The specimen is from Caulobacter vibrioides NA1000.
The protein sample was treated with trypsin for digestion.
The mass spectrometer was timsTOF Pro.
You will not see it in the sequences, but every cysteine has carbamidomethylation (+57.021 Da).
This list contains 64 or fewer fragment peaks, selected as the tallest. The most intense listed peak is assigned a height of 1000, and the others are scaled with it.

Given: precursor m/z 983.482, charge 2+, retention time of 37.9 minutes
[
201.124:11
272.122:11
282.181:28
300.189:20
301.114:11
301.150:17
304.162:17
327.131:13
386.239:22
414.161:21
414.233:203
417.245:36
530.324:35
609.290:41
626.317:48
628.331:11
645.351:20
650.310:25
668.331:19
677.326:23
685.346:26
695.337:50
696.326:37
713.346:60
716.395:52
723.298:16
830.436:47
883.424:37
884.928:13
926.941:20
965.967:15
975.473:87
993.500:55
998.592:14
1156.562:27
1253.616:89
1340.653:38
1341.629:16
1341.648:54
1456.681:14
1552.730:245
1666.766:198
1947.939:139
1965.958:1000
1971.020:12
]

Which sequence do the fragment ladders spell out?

Neutral precursor mass: 1964.949 Da, from m/z 983.482 at charge 2+.

In the y series, reading runs from the C-terminus and begins at water plus a proton (19.018):
y2 304.162: +285.144 = possibly E + R, or V + W (order not shown)
y3 417.245: +113.083 = L/I
y4 530.324: +113.079 = L/I
y5 645.351: +115.027 = D
y6 716.395: +71.044 = A
y7 830.436: +114.041 = N
y8 993.500: +163.064 = Y
y9 1156.562: +163.062 = Y
y10 1253.616: +97.054 = P
y11 1340.653: +87.037 = S
y13 1552.730: +212.077 = possibly D + P (order not shown)
y14 1666.766: +114.036 = N
Going from the last y ion to the whole peptide (MH+): 299.19 = residues left unassigned

Take a proton (1.007) as the start and read the b series from the N-terminus:
b2 201.124: +200.117 = possibly L/I + S, or T + V (order not shown)
b3 300.189: +99.065 = V
b4 414.233: +114.044 = N
b6 626.317: +212.084 = possibly D + P (order not shown)
b7 713.346: +87.029 = S

From these steps alone: (200.117 Da)VN(212.084 Da)SPYYNADLL(285.144 Da). L stands for leucine or isoleucine, which have the same mass.

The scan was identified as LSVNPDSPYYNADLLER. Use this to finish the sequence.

LS accounts for the 200.117 gap (calc. 200.116).
PD accounts for the 212.084 gap (calc. 212.080).
ER accounts for the 285.144 gap (calc. 285.144).
The peptide's calculated mass is 1964.948 Da.

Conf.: 99%
Fragment annotation: 201.124 (b2), 282.181 (b3-H2O), 300.189 (b3), 301.114 (internal NAD), 301.150 (internal SVN), 304.162 (y2), 327.131 (internal YY), 386.239 (a4), 414.161 (internal NPDS), 414.233 (b4), 417.245 (y3), 530.324 (y4), 609.290 (b6-NH3), 626.317 (b6), 628.331 (y5-NH3), 645.351 (y5), 695.337 (b7-H2O), 696.326 (b7-NH3), 713.346 (b7), 716.395 (y6), 723.298 (internal PDSPYY), 830.436 (y7), 883.424 (y15(2+)), 926.941 (y16(2+)), 993.500 (y8), 1156.562 (y9), 1253.616 (y10), 1340.653 (y11), 1341.648 (y11 13C), 1552.730 (y13), 1666.766 (y14), 1965.958 (parent)